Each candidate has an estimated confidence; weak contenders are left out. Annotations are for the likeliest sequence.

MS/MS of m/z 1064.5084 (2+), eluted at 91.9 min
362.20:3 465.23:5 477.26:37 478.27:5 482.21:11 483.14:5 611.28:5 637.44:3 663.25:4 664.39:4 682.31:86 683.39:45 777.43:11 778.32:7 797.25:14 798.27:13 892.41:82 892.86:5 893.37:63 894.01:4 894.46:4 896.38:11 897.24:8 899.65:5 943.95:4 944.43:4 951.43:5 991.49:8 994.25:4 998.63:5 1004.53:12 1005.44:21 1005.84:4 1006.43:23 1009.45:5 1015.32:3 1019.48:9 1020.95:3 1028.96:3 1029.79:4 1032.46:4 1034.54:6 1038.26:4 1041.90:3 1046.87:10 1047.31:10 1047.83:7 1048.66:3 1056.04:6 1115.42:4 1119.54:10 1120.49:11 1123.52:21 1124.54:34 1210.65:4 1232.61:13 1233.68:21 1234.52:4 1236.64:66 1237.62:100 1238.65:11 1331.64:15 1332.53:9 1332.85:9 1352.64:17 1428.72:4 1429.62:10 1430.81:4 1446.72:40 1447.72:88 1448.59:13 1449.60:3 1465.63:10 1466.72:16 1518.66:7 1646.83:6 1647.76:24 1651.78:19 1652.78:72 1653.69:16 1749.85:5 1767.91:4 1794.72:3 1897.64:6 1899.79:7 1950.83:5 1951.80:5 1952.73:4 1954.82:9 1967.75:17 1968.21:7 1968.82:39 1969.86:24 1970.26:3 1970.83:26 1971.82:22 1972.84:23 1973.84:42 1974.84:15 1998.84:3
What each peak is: 482.21 -> y3, 611.28 -> y4, 682.31 -> y5, 797.25 -> y6, 896.38 -> y7, 1009.45 -> y8, 1123.52 -> y10, 1236.64 -> y11, 1465.63 -> y13, 1651.78 -> y14, 362.20 -> b1, 477.26 -> b2, 663.25 -> b3, 777.43 -> b4, 892.41 -> b5, 1005.44 -> b6, 1119.54 -> b8, 1232.61 -> b9, 1331.64 -> b10, 1446.72 -> b11, 1646.83 -> b13, 465.23 -> y3-NH3, 991.49 -> y8-H2O, 1428.72 -> b11-H2O, 1429.62 -> b11-NH3, 1034.54 -> a7, 478.27 -> b2 isotope, 683.39 -> y5 isotope, 778.32 -> b4 isotope, 1332.53 -> b10 isotope, 1430.81 -> b11-NH3 isotope
Leading candidate: (tmtpro)-GDWNDLGGIVDAEFC(cam)R
Confidence: almost certain
Also possible: nothing close
Modifications: a TMTpro tag on the N-terminus and carbamidomethylation on C15
Elemental formula: C86[13C]7H139N23[15N]2O30S
Precursor error: +0.3 ppm
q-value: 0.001
Source protein: D-alanyl-D-alanine carboxypeptidase (KY5_2683c, A0A291Q7J8)
Measured neutral mass: 2127.002 Da
Peptide ends: one end was not made by the enzyme

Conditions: Species: Streptomyces formicae. Sample details: material: whole-cell biomass; medium: SFM agar; time: 5 days growth. Digested with trypsin. Setup: Orbitrap Eclipse, CID. Fragment m/z values are accurate only to about 0.5.